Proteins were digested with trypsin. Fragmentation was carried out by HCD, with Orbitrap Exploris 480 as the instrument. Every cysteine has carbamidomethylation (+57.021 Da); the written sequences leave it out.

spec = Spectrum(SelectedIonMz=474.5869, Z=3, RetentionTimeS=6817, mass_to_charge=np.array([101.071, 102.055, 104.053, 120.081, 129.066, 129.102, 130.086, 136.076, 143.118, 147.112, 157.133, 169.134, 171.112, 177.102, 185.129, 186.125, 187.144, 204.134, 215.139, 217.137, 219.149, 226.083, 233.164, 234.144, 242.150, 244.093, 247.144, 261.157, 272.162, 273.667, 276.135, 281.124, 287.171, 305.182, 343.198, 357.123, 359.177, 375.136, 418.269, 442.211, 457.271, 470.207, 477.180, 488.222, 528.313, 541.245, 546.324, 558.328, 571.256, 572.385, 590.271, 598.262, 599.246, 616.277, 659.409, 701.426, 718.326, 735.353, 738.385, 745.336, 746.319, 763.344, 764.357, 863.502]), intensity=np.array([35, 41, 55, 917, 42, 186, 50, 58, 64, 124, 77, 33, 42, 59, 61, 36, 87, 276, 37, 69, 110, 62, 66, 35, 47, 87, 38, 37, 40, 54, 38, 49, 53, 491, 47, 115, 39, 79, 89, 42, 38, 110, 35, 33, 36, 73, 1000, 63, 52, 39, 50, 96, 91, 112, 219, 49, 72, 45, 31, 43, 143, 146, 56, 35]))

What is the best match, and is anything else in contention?
ENMLAGFIAGITGK
Posterior probability: 0.99
Close rivals: none found

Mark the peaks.
101.071 → int AG-CO
102.055 → a1
104.053 → immonium M
120.081 → immonium F
129.066 → int AG
129.102 → y1-H2O
130.086 → y1-NH3
143.118 → int GI-CO
147.112 → y1
157.133 → int LA-CO
171.112 → int GI
185.129 → int LA
186.125 → y2-H2O
187.144 → int IT-CO
204.134 → y2
215.139 → int IT
226.083 → b2-H2O
242.150 → int LAG
244.093 → b2
272.162 → int GIT
273.667 → y6++
276.135 → int AGF
287.171 → y3-H2O
305.182 → y3
343.198 → int AGIT
357.123 → b3-H2O
359.177 → int NML
375.136 → b3
418.269 → y4
457.271 → y5-H2O
470.207 → b4-H2O
488.222 → b4
528.313 → y6-H2O
541.245 → b5-H2O
546.324 → y6
598.262 → b6-H2O
599.246 → b6-NH3
616.277 → b6
659.409 → y7
735.353 → a7
745.336 → b7-H2O
746.319 → b7-NH3
763.344 → b7
863.502 → y9

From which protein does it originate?
Peptidyl-prolyl cis-trans isomerase (EAJ06_00045, A0A4Q5HIP4, Bacteroides intestinalis), residues 116 to 129; it is shared, with other genes numbering 2.